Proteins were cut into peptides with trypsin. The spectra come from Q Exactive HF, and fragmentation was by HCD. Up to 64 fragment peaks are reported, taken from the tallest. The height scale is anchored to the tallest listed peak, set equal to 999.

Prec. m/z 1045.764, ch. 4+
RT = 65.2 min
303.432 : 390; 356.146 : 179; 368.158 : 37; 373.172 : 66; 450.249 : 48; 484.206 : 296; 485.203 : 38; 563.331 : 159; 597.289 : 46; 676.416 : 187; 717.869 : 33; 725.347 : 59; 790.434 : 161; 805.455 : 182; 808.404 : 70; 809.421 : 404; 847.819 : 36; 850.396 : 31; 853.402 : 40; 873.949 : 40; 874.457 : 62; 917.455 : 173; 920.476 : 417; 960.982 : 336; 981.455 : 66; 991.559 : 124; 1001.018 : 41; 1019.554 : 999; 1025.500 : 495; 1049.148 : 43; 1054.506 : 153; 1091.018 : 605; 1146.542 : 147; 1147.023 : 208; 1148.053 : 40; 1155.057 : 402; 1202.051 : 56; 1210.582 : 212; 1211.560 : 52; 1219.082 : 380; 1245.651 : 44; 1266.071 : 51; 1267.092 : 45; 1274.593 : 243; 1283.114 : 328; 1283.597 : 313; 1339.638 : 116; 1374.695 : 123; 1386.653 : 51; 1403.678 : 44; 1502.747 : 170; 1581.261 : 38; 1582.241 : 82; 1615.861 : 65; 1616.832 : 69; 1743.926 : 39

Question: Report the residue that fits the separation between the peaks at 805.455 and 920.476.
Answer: The two peaks differ by 115.021; this matches aspartate (D), residue mass 115.027.

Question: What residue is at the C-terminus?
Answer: Arginine (R).

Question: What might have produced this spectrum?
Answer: HAQLLLEDVPEEQLQQQMESSEPVVTSQTDTRMNLR
Chance of being right: 0.99

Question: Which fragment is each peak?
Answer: 790.434: y6 | 809.421: y14 2+ | 873.949: y15 2+ | 917.455: y16 2+ | 960.982: y17 2+ | 1025.500: y18 2+ | 1091.018: y19 2+ | 1155.057: y20 2+ | 1219.082: y21 2+ | 1283.114: y22 2+ | 1339.638: y23 2+ | 1403.678: y24 2+ | 1581.261: y27 2+ | 1054.506: y27 3+ | 450.249: b4 | 563.331: b5 | 676.416: b6 | 805.455: b7 | 920.476: b8 | 1019.554: b9 | 1245.651: b11 | 1374.695: b12 | 1502.747: b13 | 1615.861: b14 | 1743.926: b15 | 1146.542: y20-NH3 2+ | 1210.582: y21-NH3 2+ | 1274.593: y22-NH3 2+ | 991.559: a9 | 356.146: int(PEE) | 484.206: int(PEEQ) | 597.289: int(PEEQL) | 725.347: int(PEEQLQ) | 874.457: y15 2+ M+1

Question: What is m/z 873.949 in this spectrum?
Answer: m/z: 873.949 | Ion: y15 2+ | Description: the last 15 residues (EPVVTSQTDTRMNLR), charge 2+

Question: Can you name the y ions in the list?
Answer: y6, y14, y15, y16, y17, y18, y19, y20, y21, y22, y23, y24 and y27.